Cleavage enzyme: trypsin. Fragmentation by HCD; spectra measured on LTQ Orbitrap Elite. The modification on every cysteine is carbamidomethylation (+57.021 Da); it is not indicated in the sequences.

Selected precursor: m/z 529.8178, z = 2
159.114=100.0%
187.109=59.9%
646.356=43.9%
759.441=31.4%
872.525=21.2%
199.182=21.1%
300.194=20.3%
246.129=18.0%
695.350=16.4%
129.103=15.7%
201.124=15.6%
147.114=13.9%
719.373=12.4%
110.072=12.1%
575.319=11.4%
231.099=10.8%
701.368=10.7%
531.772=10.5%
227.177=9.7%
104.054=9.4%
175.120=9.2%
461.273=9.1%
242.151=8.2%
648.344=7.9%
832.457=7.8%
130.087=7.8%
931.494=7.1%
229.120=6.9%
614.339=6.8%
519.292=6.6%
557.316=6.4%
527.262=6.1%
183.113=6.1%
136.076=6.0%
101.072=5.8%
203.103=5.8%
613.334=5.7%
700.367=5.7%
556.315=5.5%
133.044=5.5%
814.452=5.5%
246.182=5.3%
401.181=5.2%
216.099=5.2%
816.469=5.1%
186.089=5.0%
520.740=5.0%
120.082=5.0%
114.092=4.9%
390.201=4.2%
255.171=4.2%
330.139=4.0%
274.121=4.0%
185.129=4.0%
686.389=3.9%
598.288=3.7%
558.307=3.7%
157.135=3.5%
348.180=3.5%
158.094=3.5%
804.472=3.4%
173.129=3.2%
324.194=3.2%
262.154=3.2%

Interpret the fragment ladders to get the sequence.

Precursor at m/z 529.8178 and 2+, hence neutral mass 1057.621 Da.

Beginning at water plus a proton (19.018), read the y ions from the C-terminus:
y1 147.114: +128.096 = K
y2 246.182: +99.068 = V
y4 461.273: +215.091 = possibly N + T, or Q + S (order not shown)
y5 575.319: +114.046 = N
y6 646.356: +71.037 = A
y7 759.441: +113.085 = L/I
y8 872.525: +113.084 = L/I
Last y ion to whole peptide (MH+): 186.10 = possibly S + V (order not shown)

b ladder, read from the N-terminal end, beginning with a proton (1.007):
b2 187.109: +186.102 = possibly S + V (order not shown)
b3 300.194: +113.085 = L/I

What the steps support is [186.102 Da]LLAN[215.091 Da]VK; they leave the rest open. L is written for L/I.

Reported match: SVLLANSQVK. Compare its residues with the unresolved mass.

186.102 Da is SV, whose residues add up to 186.100.
215.091 Da is SQ, whose residues add up to 215.091.
Total: 1057.613 Da calculated, 1057.621 Da from the precursor.

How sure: 0.99
Fragment assignments: Imm-Q 101.072, y1-H2O 129.103, y1-NH3 130.087, y1 147.114, int(LA-CO) 157.135, int(AN-CO) 158.094, a2 159.114, int(LA) 185.129, int(AN) 186.089, b2 187.109, int(LL-CO) 199.182, int(SQ) 216.099, int(LL) 227.177, y2 246.182, b3 300.194, int(ANSQ) 401.181, y4 461.273, y5 575.319, y6 646.356, y7 759.441, y8 872.525